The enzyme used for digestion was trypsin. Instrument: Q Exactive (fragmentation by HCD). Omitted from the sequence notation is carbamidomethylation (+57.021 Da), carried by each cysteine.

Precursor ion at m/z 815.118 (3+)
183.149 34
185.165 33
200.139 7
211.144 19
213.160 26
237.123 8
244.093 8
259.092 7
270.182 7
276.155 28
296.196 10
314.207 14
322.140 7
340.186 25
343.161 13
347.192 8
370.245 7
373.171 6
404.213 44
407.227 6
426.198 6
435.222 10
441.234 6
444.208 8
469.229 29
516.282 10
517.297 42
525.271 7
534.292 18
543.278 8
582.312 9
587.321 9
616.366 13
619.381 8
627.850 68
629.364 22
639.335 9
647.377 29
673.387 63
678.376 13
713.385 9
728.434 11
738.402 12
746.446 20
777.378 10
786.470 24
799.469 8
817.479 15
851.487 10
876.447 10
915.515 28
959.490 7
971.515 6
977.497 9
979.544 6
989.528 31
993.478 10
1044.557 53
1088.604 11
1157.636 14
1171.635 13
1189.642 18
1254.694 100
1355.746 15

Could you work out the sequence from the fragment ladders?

The precursor, m/z 815.118 with charge state 3+, has neutral mass 2442.332 Da.

The y series goes from the C-terminus, and its starting value is water plus a proton (19.018):
y2 276.155: +257.137 = a gap (could be E + K, or R + T, in either order)
y3 347.192: +71.037 = A
y4 404.213: +57.021 = G
y5 517.297: +113.084 = L/I
y6 616.366: +99.069 = V
y7 673.387: +57.021 = G
y8 786.470: +113.083 = L/I
y9 915.515: +129.045 = E
y10 1044.557: +129.042 = E
y11 1157.636: +113.079 = L/I
y12 1254.694: +97.058 = P
y13 1355.746: +101.052 = T
From the last y ion to the intact peptide (MH+): 1087.59 = a stretch of undetermined residues

b series, read from the N-terminus, beginning at a proton (1.007):
b2 213.160: +212.153 = a gap (could be L/I + V, in either order)
b3 314.207: +101.047 = T
b5 534.292: +220.085 = a gap (could be G + Y, in either order)
b6 647.377: +113.085 = L/I
b7 746.446: +99.069 = V
b8 817.479: +71.033 = A
b10 989.528: +172.049 = a gap (could be D + G, in either order)
b11 1088.604: +99.076 = V
b12 1189.642: +101.038 = T

Together the steps give [gap 212.153]T[gap 220.085]LVA[gap 172.049]VTPLEELGVLGA[gap 257.137], with each open stretch written as its mass. Read L as L or I.

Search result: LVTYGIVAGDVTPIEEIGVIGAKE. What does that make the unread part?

LV accounts for the 212.153 gap (calc. 212.152).
YG accounts for the 220.085 gap (calc. 220.085).
GD accounts for the 172.049 gap (calc. 172.048).
KE accounts for the 257.137 gap (calc. 257.138).
Total: 2442.326 Da calculated, 2442.332 Da from the precursor.

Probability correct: 0.99
Ion assignments:
183.149 → int. PI-CO
185.165 → a2
200.139 → int. AK
211.144 → int. PI
213.160 → b2
244.093 → int. AGD
259.092 → int. EE
270.182 → int. GIV
276.155 → y2
296.196 → b3-H2O
314.207 → b3
322.140 → int. TYG
340.186 → int. PIE
343.161 → int. VAGD
347.192 → y3
370.245 → int. IGAK
373.171 → int. GDVT
404.213 → y4
435.222 → int. TYGI
441.234 → int. TPIE
469.229 → int. PIEE
516.282 → b5-H2O
517.297 → y5
534.292 → b5
582.312 → int. PIEEI
616.366 → y6
619.381 → a6
627.850 → y12++
629.364 → b6-H2O
639.335 → int. PIEEIG
647.377 → b6
673.387 → y7
678.376 → y13++
728.434 → b7-H2O
746.446 → b7
786.470 → y8
799.469 → b8-H2O
817.479 → b8
915.515 → y9
971.515 → b10-H2O
989.528 → b10
1044.557 → y10
1088.604 → b11
1157.636 → y11
1171.635 → b12-H2O
1189.642 → b12
1254.694 → y12
1355.746 → y13